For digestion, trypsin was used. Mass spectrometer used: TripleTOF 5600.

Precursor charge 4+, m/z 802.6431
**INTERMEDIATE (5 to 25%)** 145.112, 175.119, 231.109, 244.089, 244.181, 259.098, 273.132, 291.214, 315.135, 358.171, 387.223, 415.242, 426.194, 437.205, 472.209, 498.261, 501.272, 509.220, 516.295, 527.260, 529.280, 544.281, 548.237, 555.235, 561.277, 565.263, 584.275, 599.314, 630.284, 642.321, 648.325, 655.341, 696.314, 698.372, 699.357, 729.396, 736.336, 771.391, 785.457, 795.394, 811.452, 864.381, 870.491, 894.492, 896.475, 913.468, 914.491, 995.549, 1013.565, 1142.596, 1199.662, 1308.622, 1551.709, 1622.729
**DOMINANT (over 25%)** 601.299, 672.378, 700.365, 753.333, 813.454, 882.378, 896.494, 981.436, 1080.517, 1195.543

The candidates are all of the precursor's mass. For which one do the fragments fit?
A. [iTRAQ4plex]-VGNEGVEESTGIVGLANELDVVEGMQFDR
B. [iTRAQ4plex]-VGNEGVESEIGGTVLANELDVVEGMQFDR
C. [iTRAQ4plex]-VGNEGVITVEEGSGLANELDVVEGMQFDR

C, peptide [iTRAQ4plex]-VGNEGVITVEEGSGLANELDVVEGMQFDR. Matches (b and y ions) = 16 for A, 16 for B and 20 for C.

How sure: 0.99
What each peak is:
175.119 → y1
244.089 → internal NE
244.181 → b1
415.242 → b3
527.260 → b4-NH3
544.281 → b4
548.237 → y4-NH3
565.263 → y4
584.275 → b5-NH3
601.299 → b5
672.378 → a6
696.314 → y5
700.365 → b6
753.333 → y6
785.457 → a7
813.454 → b7
864.381 → y7-H2O
882.378 → y7
896.494 → b8-H2O
914.491 → b8
981.436 → y8
995.549 → b9-H2O
1013.565 → b9
1080.517 → y9
1142.596 → b10
1195.543 → y10
1308.622 → y11
1551.709 → y13
1622.729 → y14